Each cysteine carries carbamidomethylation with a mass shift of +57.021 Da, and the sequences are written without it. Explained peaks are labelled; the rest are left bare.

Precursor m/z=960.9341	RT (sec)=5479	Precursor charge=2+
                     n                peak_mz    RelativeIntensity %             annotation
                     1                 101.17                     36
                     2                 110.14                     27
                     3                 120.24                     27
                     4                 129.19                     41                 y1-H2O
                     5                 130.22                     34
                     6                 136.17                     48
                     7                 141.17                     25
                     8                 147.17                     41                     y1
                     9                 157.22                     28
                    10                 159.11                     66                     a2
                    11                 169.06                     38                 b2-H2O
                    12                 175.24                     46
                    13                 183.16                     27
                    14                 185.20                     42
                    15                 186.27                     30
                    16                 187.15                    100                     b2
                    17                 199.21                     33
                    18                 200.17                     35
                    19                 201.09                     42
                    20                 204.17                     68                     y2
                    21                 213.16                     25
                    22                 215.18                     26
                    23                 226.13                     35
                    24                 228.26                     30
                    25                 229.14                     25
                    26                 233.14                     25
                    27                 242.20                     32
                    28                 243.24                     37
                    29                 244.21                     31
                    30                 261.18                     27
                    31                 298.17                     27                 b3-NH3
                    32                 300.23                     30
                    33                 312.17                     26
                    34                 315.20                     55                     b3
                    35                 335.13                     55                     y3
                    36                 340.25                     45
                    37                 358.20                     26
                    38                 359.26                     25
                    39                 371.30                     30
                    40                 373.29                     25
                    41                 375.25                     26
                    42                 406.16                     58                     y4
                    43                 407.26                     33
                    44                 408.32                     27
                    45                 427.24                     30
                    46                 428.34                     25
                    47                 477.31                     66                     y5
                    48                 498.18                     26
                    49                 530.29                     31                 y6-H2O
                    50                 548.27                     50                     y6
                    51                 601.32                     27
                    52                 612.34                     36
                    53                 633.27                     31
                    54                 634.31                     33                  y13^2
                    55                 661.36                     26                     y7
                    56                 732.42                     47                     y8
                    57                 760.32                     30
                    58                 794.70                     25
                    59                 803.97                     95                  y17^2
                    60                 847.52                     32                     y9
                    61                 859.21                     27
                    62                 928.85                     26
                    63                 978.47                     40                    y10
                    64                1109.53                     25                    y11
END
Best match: DAQPAGNSAMMDALAAAMGK (confidence 99%)
PTMs: none | Molecular formula: C77H129N23O28S3 | Error: -0.2 ppm | Share of listed intensity explained: 42% | Bond coverage: 14 of 19 | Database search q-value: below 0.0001 | Residues whose order the peaks leave open: D1-A2, P4-N7, S8-A9

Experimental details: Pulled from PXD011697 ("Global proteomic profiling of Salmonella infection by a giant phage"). Sample organism: Salmonella phage SPN3US. The sample: material: cells; medium: M9CA medium with glucose. Digest: trypsin. Note that the instrument was Orbitrap Fusion Lumos. Fragment masses are of low resolution, good to about 0.5 m/z.